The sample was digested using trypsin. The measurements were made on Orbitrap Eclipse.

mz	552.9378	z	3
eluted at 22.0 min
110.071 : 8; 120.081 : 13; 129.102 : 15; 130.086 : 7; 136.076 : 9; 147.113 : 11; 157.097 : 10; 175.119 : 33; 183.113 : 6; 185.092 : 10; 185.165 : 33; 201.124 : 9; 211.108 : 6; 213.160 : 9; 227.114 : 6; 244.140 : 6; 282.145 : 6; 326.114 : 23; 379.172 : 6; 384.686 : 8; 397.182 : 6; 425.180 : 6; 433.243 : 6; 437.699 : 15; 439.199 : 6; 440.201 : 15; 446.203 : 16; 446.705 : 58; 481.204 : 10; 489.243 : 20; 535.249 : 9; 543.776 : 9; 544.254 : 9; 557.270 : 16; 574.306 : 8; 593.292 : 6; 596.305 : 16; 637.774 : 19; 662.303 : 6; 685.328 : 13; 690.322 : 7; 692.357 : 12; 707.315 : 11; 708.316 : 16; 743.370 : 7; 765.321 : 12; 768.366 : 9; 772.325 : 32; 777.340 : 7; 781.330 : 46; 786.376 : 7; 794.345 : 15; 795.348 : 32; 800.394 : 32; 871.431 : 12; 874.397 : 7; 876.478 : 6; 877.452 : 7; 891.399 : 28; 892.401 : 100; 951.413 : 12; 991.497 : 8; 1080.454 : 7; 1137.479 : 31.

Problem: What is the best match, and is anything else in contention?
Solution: SRPSEQTAGFYNTAK
ID confidence: 99%

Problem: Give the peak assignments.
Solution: 800.394 -> y(7); 557.270 -> b(5); 596.305 -> y(5); 129.102 -> y(1)-H2O; 685.328 -> b(6); 120.081 -> imm F; 871.431 -> y(8); 147.113 -> y(1); 768.366 -> b(7)-H2O; 201.124 -> y(2)-NH3; 136.076 -> imm Y; 384.686 -> b(7)-H2O++; 130.086 -> y(1)-NH3; 743.370 -> y(6); 786.376 -> b(7); 433.243 -> y(4); 227.114 -> b(2)-NH3; 244.140 -> b(2)